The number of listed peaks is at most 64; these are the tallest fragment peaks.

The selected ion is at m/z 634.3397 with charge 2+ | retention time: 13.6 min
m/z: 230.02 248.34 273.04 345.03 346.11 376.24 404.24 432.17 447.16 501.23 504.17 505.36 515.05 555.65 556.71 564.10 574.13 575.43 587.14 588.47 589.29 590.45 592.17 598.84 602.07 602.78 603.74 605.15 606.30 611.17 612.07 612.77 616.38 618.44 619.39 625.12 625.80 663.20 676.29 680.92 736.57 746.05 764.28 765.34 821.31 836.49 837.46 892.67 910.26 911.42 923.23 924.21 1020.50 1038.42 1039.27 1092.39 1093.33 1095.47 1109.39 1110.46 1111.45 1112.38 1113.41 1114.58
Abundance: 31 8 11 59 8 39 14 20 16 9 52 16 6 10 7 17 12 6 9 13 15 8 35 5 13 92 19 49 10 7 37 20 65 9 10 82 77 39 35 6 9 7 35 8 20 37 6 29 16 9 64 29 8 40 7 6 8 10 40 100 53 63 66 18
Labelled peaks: 345.03 b1, 376.24 y1, 404.24 a2, 432.17 b2, 447.16 y2, 504.17 y3, 505.36 y3 isotope, 564.10 a3, 574.13 b3-18, 592.17 b3, 605.15 y4, 606.30 y4 isotope, 625.12 p-18(2+), 663.20 b4, 676.29 y5, 764.28 b5, 765.34 b5 isotope, 821.31 b6, 836.49 y6, 837.46 y6 isotope, 923.23 y7, 924.21 y7 isotope
Best match: [+229.1629]-DSC[+57.0215]ATGAK[+229.1629]
ID confidence: 0.99
Other contenders: none
Chemical formula: C46[13C]8H92N12[15N]2O18S
Calculated monoisotopic mass: 1266.6644 Da
Backbone bonds with an ion: 7 of 7
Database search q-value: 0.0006
Species: Mus musculus
Measured neutral mass: 1266.665 Da
Stretches of unproven order: none

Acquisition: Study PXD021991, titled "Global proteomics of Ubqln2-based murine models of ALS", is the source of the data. Organisms in this study: Homo sapiens and Mus musculus. The sample: material: hippocampus; tmt channels: Ubqln2 knockout and wild type littermates mixed; method: TMT10-plex SPS-MS3, Orbitrap Fusion; fraction: 11. The peptides result from digestion with trypsin. Spectra were acquired by CID fragmentation. Fragment masses are of low resolution, good to about 0.5 m/z.